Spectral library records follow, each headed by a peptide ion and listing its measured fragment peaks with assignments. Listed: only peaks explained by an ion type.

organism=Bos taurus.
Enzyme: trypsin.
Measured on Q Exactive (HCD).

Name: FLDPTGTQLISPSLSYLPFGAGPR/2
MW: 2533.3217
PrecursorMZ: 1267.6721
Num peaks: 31
230.114 4 internal TQ
329.192 8 y3
357.177 4 internal PTGT
376.187 4 b3
457.252 5 y5
485.234 8 internal PTGTQ
598.320 12 internal PTGTQL
701.373 48 y7
732.358 11 b7
814.456 11 y8
842.406 6 b8-18
860.414 13 b8
955.494 7 b9-18
973.500 27 b9
977.523 5 y9
1064.552 14 y10
1068.574 7 b10-18
1071.068 4 y21-18(2+)
1080.083 14 y21(2+)
1086.584 22 b10
1155.601 5 b11-18
1173.614 10 b11
1177.640 5 y11
1264.673 5 y12
1361.722 73 y13
1430.744 4 y14-18
1448.755 100 y14
1561.841 38 y15
1674.916 19 y16
1802.982 9 y17
1961.048 5 y19
ID confidence: 0.99